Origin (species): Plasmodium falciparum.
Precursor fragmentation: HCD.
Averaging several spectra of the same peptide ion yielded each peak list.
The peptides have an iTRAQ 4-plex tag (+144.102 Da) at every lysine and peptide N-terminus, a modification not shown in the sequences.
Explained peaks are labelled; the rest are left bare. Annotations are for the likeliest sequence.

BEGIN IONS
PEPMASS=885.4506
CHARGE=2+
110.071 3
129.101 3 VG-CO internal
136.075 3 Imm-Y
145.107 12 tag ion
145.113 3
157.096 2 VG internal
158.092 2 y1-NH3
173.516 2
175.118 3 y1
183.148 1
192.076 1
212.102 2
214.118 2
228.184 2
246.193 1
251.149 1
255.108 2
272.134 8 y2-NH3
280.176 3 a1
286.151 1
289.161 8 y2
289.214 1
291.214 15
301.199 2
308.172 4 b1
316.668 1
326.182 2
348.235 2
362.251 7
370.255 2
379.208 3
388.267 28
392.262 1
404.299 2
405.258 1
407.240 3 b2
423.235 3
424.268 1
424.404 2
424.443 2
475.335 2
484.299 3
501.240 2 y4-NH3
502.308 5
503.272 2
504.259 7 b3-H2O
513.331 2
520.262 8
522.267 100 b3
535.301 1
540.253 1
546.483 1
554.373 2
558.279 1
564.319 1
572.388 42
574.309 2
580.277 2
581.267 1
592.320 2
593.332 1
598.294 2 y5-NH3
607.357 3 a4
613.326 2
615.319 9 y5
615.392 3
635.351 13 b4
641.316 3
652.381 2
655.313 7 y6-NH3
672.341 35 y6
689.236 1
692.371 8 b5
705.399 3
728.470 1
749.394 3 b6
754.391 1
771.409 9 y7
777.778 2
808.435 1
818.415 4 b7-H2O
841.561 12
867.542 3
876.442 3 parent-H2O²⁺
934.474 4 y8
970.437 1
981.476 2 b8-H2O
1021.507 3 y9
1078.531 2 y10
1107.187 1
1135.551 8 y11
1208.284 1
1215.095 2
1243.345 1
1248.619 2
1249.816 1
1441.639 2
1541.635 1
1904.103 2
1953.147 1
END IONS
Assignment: YVDLGGSYVGPTQNR (prob. 99%)
Modifications: only the fixed ones | Chemical formula: C75[13C]3H120N21[15N]O25 | Theoretical neutral mass: 1768.8866 Da | Matched intensity: 55% | Backbone bonds with an ion: 12 of 14